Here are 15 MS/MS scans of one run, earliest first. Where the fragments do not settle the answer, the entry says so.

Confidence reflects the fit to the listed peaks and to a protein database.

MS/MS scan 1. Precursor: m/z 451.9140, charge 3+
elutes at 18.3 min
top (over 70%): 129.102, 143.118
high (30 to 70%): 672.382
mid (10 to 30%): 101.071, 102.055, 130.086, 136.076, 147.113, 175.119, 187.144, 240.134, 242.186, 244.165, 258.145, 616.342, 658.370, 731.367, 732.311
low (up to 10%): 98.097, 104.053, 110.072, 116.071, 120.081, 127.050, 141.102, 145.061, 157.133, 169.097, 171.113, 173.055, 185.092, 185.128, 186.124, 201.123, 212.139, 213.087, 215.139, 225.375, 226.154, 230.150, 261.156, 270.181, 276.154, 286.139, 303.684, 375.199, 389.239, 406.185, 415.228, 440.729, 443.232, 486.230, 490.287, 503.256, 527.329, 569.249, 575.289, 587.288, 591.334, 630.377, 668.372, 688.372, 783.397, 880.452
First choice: (cam)-LAKTYETTLEK
P(correct): 0.45
Alternative assignments: LAK(cam)TYETTLEK (confidence 0.15); LAKTYE(cam)TTLEK (confidence 0.05)
Marked peaks under the best match:
m/z 102.055: immonium E
m/z 129.102: y1-H2O
m/z 130.086: y1-NH3
m/z 136.076: immonium Y
m/z 143.118: a1
m/z 147.113: y1
m/z 171.113: b1
m/z 258.145: y2-H2O
m/z 276.154: y2
m/z 389.239: y3
m/z 490.287: y4
m/z 591.334: y5
m/z 616.342: b5-H2O

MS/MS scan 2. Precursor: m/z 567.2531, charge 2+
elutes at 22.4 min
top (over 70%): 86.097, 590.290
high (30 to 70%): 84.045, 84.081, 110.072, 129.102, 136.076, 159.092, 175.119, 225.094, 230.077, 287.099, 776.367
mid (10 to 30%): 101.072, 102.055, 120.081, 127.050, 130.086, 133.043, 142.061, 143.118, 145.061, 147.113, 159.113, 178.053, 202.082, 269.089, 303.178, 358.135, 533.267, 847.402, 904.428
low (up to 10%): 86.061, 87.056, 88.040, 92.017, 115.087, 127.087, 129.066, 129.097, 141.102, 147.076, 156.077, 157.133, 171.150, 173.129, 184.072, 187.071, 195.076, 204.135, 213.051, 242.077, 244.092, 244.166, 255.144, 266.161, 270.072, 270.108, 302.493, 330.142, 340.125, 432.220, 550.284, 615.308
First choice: (cam)-DGGAWGTEQR
P(correct): 0.40
Alternative assignments: D(cam)GGAWGTEQR (confidence 0.20)
Marked peaks under the best match:
m/z 84.045: immonium E-H2O
m/z 88.040: immonium D
m/z 101.072: immonium Q
m/z 102.055: immonium E
m/z 145.061: a1
m/z 159.092: immonium W
m/z 175.119: y1
m/z 202.082: a2
m/z 230.077: b2
m/z 269.089: b3-H2O
m/z 287.099: b3
m/z 303.178: y2
m/z 330.142: a4
m/z 340.125: b4-H2O
m/z 358.135: b4
m/z 432.220: y3
m/z 533.267: y4
m/z 590.290: y5
m/z 776.367: y6
m/z 847.402: y7
m/z 904.428: y8

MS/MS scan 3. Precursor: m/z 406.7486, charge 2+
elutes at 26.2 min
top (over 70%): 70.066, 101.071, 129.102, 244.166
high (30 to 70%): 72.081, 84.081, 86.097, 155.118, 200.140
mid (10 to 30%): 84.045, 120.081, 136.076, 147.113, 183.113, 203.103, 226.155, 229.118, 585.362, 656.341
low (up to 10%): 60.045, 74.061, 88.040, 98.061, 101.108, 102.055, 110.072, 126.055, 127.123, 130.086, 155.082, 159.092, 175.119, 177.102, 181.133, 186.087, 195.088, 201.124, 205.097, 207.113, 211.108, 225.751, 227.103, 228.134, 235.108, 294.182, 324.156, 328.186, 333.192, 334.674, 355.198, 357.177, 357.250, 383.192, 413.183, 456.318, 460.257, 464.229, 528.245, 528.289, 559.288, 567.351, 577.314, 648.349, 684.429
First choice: (cam)-AVEVLPK
P(correct): 0.85
Alternative assignments: n/a
Marked peaks:
m/z 70.066: immonium P
m/z 72.081: immonium V
m/z 84.045: immonium E-H2O
m/z 84.081: immonium K-NH3
m/z 86.097: immonium L/I
m/z 101.071: a1
m/z 101.108: immonium K
m/z 102.055: immonium E
m/z 129.102: y1-H2O
m/z 130.086: y1-NH3
m/z 147.113: y1
m/z 200.140: a2
m/z 201.124: internal VE-CO
m/z 211.108: internal VE-H2O
m/z 226.155: y2-H2O
m/z 228.134: b2
m/z 229.118: internal VE
m/z 244.166: y2
m/z 328.186: internal VEV
m/z 357.177: b3
m/z 357.250: y3
m/z 456.318: y4
m/z 567.351: y5-H2O
m/z 585.362: y5
m/z 684.429: y6

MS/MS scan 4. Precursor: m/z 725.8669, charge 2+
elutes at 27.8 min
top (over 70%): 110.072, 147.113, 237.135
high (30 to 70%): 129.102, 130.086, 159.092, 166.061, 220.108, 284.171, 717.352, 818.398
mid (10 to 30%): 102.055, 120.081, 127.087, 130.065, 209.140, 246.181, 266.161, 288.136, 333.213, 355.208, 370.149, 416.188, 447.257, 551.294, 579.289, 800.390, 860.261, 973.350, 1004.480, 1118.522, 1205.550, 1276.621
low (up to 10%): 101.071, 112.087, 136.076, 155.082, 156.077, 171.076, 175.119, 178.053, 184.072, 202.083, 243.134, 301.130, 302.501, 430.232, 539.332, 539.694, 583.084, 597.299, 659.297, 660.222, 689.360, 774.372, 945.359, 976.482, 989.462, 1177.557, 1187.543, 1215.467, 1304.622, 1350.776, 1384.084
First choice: (cam)-RSDTSLTWNSVK
P(correct): 0.30
Alternative assignments: RSD(cam)TSLTWNSVK (confidence 0.30)
Marked peaks under the best match:
m/z 112.087: immonium R-NH3
m/z 129.102: y1-H2O
m/z 130.086: y1-NH3
m/z 147.113: y1
m/z 159.092: immonium W
m/z 246.181: y2
m/z 333.213: y3
m/z 416.188: b3
m/z 430.232: y4-NH3
m/z 447.257: y4
m/z 689.360: a6
m/z 717.352: b6
m/z 800.390: b7-H2O
m/z 818.398: b7
m/z 976.482: a8
m/z 1004.480: b8
m/z 1118.522: b9
m/z 1177.557: a10
m/z 1187.543: b10-H2O
m/z 1205.550: b10
m/z 1276.621: a11
m/z 1304.622: b11

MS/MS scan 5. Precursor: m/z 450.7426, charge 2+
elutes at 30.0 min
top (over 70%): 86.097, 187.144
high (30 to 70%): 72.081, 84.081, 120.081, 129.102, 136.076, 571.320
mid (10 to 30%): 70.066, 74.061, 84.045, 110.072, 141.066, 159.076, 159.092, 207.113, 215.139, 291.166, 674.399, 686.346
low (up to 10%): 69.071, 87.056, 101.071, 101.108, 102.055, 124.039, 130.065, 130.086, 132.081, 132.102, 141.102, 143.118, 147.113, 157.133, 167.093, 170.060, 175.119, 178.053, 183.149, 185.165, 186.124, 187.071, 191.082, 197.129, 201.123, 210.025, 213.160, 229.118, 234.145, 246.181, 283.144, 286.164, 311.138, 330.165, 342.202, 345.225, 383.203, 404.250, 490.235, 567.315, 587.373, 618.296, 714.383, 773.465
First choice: no reliable match

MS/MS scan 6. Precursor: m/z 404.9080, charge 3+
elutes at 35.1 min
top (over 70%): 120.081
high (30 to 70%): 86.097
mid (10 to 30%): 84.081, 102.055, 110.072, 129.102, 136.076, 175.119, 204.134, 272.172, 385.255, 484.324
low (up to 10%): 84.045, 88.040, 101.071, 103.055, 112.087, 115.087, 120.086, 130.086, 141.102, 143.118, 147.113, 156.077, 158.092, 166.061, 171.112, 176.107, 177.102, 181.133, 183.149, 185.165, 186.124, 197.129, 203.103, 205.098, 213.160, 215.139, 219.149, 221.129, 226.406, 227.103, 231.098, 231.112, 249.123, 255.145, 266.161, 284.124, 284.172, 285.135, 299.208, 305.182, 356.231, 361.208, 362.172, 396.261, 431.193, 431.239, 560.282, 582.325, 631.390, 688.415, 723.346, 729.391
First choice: KAVPEGFVIPR
P(correct): 0.99
Alternative assignments: n/a
Marked peaks:
m/z 84.045: immonium E-H2O
m/z 84.081: immonium K-NH3
m/z 86.097: immonium L/I
m/z 102.055: immonium E
m/z 112.087: immonium R-NH3
m/z 120.081: immonium F
m/z 141.102: b3-H2O^2
m/z 143.118: internal AV-CO
m/z 158.092: y1-NH3
m/z 171.112: internal AV
m/z 175.119: y1
m/z 177.102: internal GF-CO
m/z 185.165: internal VI-CO
m/z 197.129: internal VP
m/z 205.098: internal GF
m/z 213.160: internal VI
m/z 227.103: internal PE
m/z 255.145: y2-NH3
m/z 272.172: y2
m/z 284.124: internal PEG
m/z 299.208: b3
m/z 385.255: y3
m/z 396.261: b4
m/z 431.193: internal PEGF
m/z 484.324: y4
m/z 582.325: b6
m/z 631.390: y5
m/z 688.415: y6
m/z 729.391: b7

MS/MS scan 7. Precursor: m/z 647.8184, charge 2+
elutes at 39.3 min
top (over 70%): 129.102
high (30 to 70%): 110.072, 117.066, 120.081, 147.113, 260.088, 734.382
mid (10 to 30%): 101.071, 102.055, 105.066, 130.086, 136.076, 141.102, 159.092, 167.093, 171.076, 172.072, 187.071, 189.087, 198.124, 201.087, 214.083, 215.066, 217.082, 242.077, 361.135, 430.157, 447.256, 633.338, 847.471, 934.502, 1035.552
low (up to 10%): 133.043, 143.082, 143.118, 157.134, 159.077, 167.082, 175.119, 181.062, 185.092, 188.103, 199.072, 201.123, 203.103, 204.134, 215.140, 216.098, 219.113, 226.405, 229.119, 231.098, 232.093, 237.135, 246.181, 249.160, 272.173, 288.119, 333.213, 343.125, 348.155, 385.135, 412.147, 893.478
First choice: (cam)-SDTSLTWNSVK
P(correct): 0.65
Alternative assignments: SD(cam)TSLTWNSVK (confidence 0.10)
Marked peaks under the best match:
m/z 117.066: a1
m/z 129.102: y1-H2O
m/z 130.086: y1-NH3
m/z 147.113: y1
m/z 159.092: immonium W
m/z 232.093: a2
m/z 242.077: b2-H2O
m/z 246.181: y2
m/z 260.088: b2
m/z 333.213: y3
m/z 343.125: b3-H2O
m/z 361.135: b3
m/z 430.157: b4-H2O
m/z 447.256: y4
m/z 633.338: y5
m/z 734.382: y6
m/z 847.471: y7
m/z 934.502: y8
m/z 1035.552: y9

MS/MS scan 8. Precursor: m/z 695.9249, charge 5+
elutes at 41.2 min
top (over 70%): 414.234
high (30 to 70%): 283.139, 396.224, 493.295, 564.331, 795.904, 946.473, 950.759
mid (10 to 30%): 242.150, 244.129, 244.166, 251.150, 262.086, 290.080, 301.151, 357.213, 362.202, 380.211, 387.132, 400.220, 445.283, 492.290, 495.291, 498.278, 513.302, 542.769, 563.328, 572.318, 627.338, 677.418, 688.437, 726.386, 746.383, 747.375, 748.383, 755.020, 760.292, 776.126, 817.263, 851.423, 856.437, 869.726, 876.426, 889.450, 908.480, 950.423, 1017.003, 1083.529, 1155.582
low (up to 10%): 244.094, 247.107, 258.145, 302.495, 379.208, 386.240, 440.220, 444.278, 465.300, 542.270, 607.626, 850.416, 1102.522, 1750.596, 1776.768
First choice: (carb)-AVGDKLPEC(cam)EADDGC(cam)PKPPEIAHGYVEHSVR
P(correct): 0.20
Alternative assignments: AVGDK(carb)LPEC(cam)EADDGC(cam)PKPPEIAHGYVEHSVR (confidence 0.20)
Marked peaks under the best match:
m/z 301.151: internal GDK
m/z 357.213: internal DKL
m/z 379.208: internal IAHG
m/z 387.132: internal PEC(cam)
m/z 400.220: internal VGDK
m/z 414.234: internal GDKL
m/z 498.278: y4
m/z 542.270: y9^2
m/z 627.338: b6
m/z 726.386: y6
m/z 747.375: y13^2
m/z 755.020: y20^3
m/z 795.904: y14^2
m/z 889.450: y7
m/z 908.480: y16^2
m/z 946.473: y8
m/z 950.423: b26^3
m/z 950.759: b26^3 M+1
m/z 1017.003: y18^2
m/z 1083.529: y9

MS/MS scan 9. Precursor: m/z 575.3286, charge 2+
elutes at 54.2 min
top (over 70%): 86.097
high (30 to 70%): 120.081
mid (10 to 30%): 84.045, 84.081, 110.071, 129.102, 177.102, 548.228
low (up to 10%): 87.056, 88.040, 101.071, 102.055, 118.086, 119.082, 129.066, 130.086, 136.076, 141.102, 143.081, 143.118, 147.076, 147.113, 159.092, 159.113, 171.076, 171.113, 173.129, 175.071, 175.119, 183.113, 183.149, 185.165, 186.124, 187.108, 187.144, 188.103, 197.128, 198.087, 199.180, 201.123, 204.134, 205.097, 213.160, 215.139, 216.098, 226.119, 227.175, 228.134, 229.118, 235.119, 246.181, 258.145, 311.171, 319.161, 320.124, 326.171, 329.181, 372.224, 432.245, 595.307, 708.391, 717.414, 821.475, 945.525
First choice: NTLIIYLD(cam)K
P(correct): 0.70
Alternative assignments: NTLIIYLDK(cam) (confidence 0.05)
Marked peaks under the best match:
m/z 84.081: immonium K-NH3
m/z 86.097: immonium L/I
m/z 87.056: a1
m/z 129.102: y1-H2O
m/z 130.086: y1-NH3
m/z 136.076: immonium Y
m/z 147.113: y1
m/z 188.103: a2
m/z 198.087: b2-H2O
m/z 216.098: b2
m/z 311.171: b3-H2O
m/z 319.161: y2
m/z 329.181: b3
m/z 432.245: y3
m/z 595.307: y4
m/z 708.391: y5
m/z 821.475: y6

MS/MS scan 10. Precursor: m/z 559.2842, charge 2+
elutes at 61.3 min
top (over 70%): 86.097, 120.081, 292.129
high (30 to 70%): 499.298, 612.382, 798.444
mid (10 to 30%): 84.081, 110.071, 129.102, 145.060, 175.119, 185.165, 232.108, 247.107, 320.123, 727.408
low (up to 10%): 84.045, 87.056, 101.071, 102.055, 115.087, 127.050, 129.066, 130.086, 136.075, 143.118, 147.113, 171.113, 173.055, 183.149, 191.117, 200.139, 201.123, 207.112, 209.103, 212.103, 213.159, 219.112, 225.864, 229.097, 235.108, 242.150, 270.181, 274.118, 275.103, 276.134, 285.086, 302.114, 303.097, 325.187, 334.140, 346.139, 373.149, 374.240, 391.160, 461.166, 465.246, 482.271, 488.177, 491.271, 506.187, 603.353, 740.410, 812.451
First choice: (cam)-DFADIPNLR
P(correct): 0.60
Alternative assignments: D(cam)FADIPNLR (confidence 0.25)
Marked peaks under the best match:
m/z 86.097: immonium L/I
m/z 87.056: immonium N
m/z 120.081: immonium F
m/z 145.060: a1
m/z 173.055: b1
m/z 175.119: y1
m/z 191.117: internal FA-CO
m/z 212.103: internal PN
m/z 219.112: internal FA
m/z 292.129: a2
m/z 302.114: b2-H2O
m/z 320.123: b2
m/z 325.187: internal IPN
m/z 334.140: internal FAD
m/z 373.149: b3-H2O
m/z 391.160: b3
m/z 482.271: y4-NH3
m/z 488.177: b4-H2O
m/z 499.298: y4
m/z 506.187: b4
m/z 612.382: y5
m/z 727.408: y6
m/z 798.444: y7

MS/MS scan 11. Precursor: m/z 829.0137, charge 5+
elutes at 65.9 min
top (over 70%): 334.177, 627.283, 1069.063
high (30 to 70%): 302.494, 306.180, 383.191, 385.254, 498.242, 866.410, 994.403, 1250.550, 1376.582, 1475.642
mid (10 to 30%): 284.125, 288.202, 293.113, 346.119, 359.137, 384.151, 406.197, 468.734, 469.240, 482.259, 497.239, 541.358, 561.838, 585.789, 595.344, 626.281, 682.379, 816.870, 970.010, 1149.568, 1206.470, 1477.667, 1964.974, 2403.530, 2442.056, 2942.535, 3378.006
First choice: (cam)-KAPDAGGC(cam)LHADPDLGVLC(cam)PTGC(cam)QLQEALLQQERPIR
P(correct): 0.30
Alternative assignments: n/a
Marked peaks:
m/z 284.125: internal APD
m/z 288.202: y2
m/z 346.119: internal GC(cam)Q
m/z 359.137: internal C(cam)PT
m/z 383.191: internal PDLG
m/z 385.254: y3
m/z 469.240: b4
m/z 482.259: internal PDLGV
m/z 541.358: y4
m/z 595.344: internal PDLGVL
m/z 816.870: b16^2
m/z 866.410: b17^2
m/z 970.010: y16^2
m/z 1069.063: y18^2
m/z 1250.550: b12

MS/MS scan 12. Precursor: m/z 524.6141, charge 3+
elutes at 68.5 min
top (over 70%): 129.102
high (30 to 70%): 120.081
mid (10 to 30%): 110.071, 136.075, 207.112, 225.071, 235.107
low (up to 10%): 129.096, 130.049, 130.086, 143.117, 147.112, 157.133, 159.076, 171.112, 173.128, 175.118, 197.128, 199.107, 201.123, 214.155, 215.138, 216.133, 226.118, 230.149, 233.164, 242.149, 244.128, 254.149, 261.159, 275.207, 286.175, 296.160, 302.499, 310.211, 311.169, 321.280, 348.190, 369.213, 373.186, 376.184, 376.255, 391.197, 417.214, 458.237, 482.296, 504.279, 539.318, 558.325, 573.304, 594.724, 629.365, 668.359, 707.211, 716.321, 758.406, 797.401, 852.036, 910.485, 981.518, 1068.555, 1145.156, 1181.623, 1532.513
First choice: (cam)-VSFLSALEEYTKK
P(correct): 0.70
Alternative assignments: n/a
Marked peaks:
m/z 120.081: immonium F
m/z 129.102: a1
m/z 130.086: y1-NH3
m/z 136.075: immonium Y
m/z 147.112: y1
m/z 159.076: internal SA
m/z 173.128: internal LS-CO
m/z 201.123: internal LS
m/z 207.112: internal SF-CO
m/z 216.133: a2
m/z 226.118: b2-H2O
m/z 230.149: internal TK
m/z 235.107: internal SF
m/z 244.128: b2
m/z 261.159: y4-H2O^2
m/z 275.207: y2
m/z 348.190: internal SFL
m/z 373.186: b3-H2O
m/z 376.255: y3
m/z 391.197: b3
m/z 504.279: b4
m/z 539.318: y4
m/z 573.304: b5-H2O
m/z 668.359: y5
m/z 797.401: y6
m/z 910.485: y7
m/z 981.518: y8
m/z 1068.555: y9

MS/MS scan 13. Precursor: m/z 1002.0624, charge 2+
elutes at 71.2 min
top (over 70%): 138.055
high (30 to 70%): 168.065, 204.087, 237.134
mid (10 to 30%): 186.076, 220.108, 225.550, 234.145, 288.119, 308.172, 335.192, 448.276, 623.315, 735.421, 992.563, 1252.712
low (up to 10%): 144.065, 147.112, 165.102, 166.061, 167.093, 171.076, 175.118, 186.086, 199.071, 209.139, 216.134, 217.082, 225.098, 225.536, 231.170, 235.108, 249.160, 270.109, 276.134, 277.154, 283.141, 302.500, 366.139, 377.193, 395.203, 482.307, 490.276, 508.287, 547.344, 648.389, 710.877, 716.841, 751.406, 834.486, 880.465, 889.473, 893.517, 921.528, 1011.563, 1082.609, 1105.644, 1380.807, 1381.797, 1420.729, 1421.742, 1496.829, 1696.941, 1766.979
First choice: VHASLDKFLASVSTVLTSK
P(correct): 0.99
Alternative assignments: n/a
Marked peaks:
m/z 147.112: y1
m/z 209.139: a2
m/z 216.134: y2-H2O
m/z 234.145: y2
m/z 237.134: b2
m/z 308.172: b3
m/z 335.192: y3
m/z 377.193: b4-H2O
m/z 395.203: b4
m/z 448.276: y4
m/z 490.276: b5-H2O
m/z 508.287: b5
m/z 547.344: y5
m/z 623.315: b6
m/z 648.389: y6
m/z 735.421: y7
m/z 751.406: b7
m/z 834.486: y8
m/z 880.465: b8-H2O
m/z 921.528: y9
m/z 992.563: y10
m/z 1011.563: b9
m/z 1105.644: y11
m/z 1252.712: y12
m/z 1380.807: y13
m/z 1766.979: y17

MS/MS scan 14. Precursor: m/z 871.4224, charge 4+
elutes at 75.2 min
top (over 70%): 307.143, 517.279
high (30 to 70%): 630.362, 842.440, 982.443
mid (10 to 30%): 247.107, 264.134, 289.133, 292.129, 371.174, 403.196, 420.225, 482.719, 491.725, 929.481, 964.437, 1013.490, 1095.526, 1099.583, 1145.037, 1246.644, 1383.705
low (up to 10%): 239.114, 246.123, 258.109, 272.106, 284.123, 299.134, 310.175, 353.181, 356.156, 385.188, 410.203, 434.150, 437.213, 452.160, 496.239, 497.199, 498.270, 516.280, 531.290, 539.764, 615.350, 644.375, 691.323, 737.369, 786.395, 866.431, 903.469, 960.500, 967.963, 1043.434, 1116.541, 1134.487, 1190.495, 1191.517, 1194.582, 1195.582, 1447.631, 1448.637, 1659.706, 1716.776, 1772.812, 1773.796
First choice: (cam)-FSC(cam)KPGFTIVGPNSVQC(cam)YHFGLSPDLPIC(cam)K
P(correct): 0.75
Alternative assignments: n/a
Marked peaks:
m/z 264.134: a2
m/z 289.133: y2-H2O
m/z 292.129: b2
m/z 299.134: internal PNS
m/z 307.143: y2
m/z 356.156: internal GPNS
m/z 371.174: internal PIC(cam)
m/z 403.196: y3-NH3
m/z 420.225: y3
m/z 434.150: b3-H2O
m/z 452.160: b3
m/z 482.719: b8-H2O^2
m/z 491.725: b8^2
m/z 516.280: internal PGFTI
m/z 517.279: y4
m/z 615.350: internal PGFTIV
m/z 630.362: y5
m/z 842.440: y7
m/z 929.481: y8
m/z 964.437: b8-H2O
m/z 982.443: b8
m/z 1095.526: b9
m/z 1099.583: y10
m/z 1116.541: y19^2
m/z 1145.037: y20^2
m/z 1194.582: b10
m/z 1195.582: b10 M+1
m/z 1246.644: y11
m/z 1383.705: y12

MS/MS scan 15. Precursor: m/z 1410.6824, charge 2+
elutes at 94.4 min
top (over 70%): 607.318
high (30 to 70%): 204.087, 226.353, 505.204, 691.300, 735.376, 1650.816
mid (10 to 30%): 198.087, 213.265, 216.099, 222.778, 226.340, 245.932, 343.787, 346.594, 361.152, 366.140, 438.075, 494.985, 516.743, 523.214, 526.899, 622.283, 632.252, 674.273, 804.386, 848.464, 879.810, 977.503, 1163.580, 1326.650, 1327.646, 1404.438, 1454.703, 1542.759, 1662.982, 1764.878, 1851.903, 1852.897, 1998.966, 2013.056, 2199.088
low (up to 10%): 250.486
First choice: (cam)-ASYSGVSLFSNPVQYWEIQPSTFR
P(correct): 0.70
Alternative assignments: n/a
Marked peaks:
m/z 198.087: b2-H2O
m/z 216.099: b2
m/z 361.152: b3-H2O
m/z 505.204: b5-H2O
m/z 523.214: b5
m/z 607.318: y5
m/z 622.283: b6
m/z 691.300: b7-H2O
m/z 735.376: y6
m/z 804.386: b8-H2O
m/z 848.464: y7
m/z 977.503: y8
m/z 1163.580: y9
m/z 1326.650: y10
m/z 1327.646: y10 M+1
m/z 1454.703: y11
m/z 1650.816: y13
m/z 1764.878: y14
m/z 1851.903: y15
m/z 1852.897: y15 M+1
m/z 1998.966: y16
m/z 2199.088: y18

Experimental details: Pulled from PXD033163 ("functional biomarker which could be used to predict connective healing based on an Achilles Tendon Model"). This sample is of Homo sapiens origin. Experimental condition: material: Achilles tendon biopsy; clinical group: acute Achilles tendon rupture; method: C18 nanoLC, Q Exactive HF, data-dependent HCD. The peptides come from proteins digested with trypsin. For these spectra the fragmentation method was HCD.